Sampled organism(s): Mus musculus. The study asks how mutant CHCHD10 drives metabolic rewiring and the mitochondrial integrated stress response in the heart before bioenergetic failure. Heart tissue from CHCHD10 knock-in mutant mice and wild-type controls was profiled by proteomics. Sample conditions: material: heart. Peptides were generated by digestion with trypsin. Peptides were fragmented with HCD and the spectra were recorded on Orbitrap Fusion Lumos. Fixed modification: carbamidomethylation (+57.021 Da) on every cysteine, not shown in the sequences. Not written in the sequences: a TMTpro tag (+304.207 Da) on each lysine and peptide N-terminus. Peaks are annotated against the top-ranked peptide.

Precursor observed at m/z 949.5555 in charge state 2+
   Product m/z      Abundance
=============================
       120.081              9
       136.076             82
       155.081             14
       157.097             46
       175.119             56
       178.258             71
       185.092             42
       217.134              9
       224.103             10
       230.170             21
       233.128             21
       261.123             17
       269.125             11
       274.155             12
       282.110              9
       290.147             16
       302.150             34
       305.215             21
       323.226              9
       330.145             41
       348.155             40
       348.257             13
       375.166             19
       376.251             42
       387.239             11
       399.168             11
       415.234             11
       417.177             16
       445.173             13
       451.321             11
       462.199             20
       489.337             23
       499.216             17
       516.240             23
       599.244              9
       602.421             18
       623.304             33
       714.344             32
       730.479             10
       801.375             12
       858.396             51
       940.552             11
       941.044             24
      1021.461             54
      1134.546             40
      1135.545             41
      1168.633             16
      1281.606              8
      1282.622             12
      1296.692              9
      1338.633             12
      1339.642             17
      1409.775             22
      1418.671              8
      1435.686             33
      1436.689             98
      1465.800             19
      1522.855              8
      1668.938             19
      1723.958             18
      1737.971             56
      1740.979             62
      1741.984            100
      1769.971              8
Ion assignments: y_1 (451.32), y_7 (1168.63), y_8 (1296.69), y_9 (1409.78), y_10 (1522.86), b_1 (376.25), b_2 (489.34), b_3 (602.42), b_4 (730.48), a_1 (348.26), prec-H2O²⁺ (940.55), prec-NH3²⁺ (941.04), tag ion (305.22)
Candidate: AILQATMREEK
Est. probability: 0.90
Alternatives: none found
Formula: C70[13C]14H146N18[15N]4O24S
Calculated mass: 1897.0952 Da
Precursor mass error: +0.6 ppm
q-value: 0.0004
Species: Mus musculus
Measured neutral mass: 1897.096 Da
Stretches of unproven order: A5-E10